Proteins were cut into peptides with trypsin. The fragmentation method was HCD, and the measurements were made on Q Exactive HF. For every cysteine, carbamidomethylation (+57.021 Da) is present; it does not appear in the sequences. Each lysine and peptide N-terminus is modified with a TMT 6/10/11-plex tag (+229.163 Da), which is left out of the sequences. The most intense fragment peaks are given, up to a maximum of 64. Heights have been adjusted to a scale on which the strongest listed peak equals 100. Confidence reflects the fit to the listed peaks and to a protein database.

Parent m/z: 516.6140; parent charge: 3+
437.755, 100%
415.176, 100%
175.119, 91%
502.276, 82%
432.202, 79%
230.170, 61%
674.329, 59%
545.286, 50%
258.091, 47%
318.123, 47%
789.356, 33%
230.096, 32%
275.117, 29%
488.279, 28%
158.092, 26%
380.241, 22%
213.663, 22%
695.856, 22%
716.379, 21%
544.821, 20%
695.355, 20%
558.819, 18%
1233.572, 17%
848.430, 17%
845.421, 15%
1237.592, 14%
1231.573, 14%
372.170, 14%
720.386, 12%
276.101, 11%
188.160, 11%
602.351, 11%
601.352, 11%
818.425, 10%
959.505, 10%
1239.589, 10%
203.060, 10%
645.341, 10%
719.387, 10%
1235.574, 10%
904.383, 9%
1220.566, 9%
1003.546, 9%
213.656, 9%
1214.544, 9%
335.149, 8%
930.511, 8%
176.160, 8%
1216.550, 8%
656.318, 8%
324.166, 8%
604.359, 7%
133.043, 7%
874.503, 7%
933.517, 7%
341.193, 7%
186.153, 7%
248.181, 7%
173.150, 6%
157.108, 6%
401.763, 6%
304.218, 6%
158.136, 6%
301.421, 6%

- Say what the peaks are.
  175.119,y1 +R
335.149,y2 +C
432.202,y3 +P
545.286,y4 +I
674.329,y5 +E
789.356,y6 +D
904.383,y7 +D
380.241,b3 2+ +GKD
874.503,b4 +D
437.755,b4 2+
1003.546,b5 +E
502.276,b5 2+
558.819,b6 2+ +I
157.108,y1-H2O
158.092,y1-NH3
318.123,y2-NH3
415.176,y3-NH3
656.318,y5-H2O
230.096,internal PC-CO
258.091,internal PC
133.043,immonium C(cam)
230.170,cleaved tag

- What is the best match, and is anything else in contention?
  GKDDEIPCR (confidence 0.99)